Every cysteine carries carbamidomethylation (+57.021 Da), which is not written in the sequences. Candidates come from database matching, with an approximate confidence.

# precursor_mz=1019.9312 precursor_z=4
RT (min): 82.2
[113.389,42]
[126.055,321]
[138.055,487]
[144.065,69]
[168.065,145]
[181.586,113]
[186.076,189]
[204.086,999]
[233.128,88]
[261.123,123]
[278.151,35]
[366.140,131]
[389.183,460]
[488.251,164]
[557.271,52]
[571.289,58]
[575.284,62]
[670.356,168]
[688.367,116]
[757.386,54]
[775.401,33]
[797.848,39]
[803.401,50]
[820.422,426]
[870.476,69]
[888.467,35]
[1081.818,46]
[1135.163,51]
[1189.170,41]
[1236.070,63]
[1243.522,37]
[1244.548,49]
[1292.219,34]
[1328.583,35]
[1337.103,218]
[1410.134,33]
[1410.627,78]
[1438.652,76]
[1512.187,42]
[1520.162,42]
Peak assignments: none made
ID: none found
Precursor neutral mass: 4075.696 Da

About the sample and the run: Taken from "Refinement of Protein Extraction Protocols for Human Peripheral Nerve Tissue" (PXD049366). The biological source of the sample is Homo sapiens. The sample: material: sural nerve tissue, fresh frozen; extract: RIPA buffer, Bullet Blender. Cleaved with trypsin. Fragmentation was carried out by HCD, with Orbitrap Eclipse as the instrument.